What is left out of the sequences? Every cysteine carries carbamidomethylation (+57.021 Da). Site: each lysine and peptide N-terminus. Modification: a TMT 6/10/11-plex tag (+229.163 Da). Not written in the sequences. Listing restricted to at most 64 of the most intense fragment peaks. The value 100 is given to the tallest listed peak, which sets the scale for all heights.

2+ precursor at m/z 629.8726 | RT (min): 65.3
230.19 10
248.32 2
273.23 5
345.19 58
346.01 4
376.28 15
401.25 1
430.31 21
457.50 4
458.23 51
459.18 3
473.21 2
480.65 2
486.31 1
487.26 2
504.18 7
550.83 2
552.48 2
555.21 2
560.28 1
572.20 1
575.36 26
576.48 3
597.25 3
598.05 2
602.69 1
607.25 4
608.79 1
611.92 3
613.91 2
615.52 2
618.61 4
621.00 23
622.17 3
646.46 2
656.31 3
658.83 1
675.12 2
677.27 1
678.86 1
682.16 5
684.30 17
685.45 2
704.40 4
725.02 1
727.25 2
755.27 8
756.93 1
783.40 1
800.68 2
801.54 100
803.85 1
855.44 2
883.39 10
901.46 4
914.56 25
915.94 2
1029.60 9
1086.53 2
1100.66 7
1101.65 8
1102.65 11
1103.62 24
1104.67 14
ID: DLPEAQK (60%); else DIPEAQK (40%)
Peak identities under the best match:
- 376.28: y1
- 504.18: y2
- 575.36: y3
- 704.40: y4
- 801.54: y5
- 914.56: y6
- 345.19: b1
- 458.23: b2
- 555.21: b3
- 684.30: b4
- 755.27: b5
- 883.39: b6
- 430.31: a2
- 656.31: a4
- 855.44: a6
- 621.00: prec-H2O^2+
- 459.18: b2 isotope
- 576.48: y3 isotope
- 685.45: b4 isotope

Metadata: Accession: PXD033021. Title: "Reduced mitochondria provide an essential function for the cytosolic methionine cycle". The sample under study is from Paratrimastix pyriformis. Sample details: material: cells; tmt channels: differential centrifugation subcellular fractions (LOPIT). Digestion protease: trypsin. The peptide ions were fragmented by CID; the mass spectrometer was Orbitrap Fusion. The fragment scans are low resolution (about ±0.5 m/z).